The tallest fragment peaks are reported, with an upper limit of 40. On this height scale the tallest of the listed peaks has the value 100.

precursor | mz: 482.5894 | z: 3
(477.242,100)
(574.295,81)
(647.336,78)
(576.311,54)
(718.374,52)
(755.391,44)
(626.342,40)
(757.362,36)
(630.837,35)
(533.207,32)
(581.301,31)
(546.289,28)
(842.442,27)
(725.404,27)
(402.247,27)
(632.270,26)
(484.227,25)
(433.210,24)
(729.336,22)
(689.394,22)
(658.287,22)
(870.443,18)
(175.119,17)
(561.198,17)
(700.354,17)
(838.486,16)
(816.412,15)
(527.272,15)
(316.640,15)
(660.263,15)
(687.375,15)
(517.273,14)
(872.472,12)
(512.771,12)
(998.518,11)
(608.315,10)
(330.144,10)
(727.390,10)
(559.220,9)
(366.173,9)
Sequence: GQVHDVVLVGGSTR plus a sodium ion in place of a proton (+21.982 Da), site not determined
ID confidence: 90%
Assignments: y1+ (175.119) | y5+ (477.242) | y10++ (512.771) | b5+ (559.220) | y6+ (576.311) | y11++ (581.301) | y12++ (630.837) | b6+ (658.287) | y7+ (689.394) | b7+ (757.362) | b8+ (870.443)

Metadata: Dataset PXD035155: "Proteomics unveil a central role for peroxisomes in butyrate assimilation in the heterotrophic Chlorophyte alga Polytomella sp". Material from Polytomella sp. SAG 198.80 was analysed. Conditions of this sample: strain: SAG 198.80; material: cells; medium: HAP medium with acetate (1 gC/L); time: exponential growth phase. The protease used was trypsin. Tandem mass spectra were obtained on Q Exactive HF.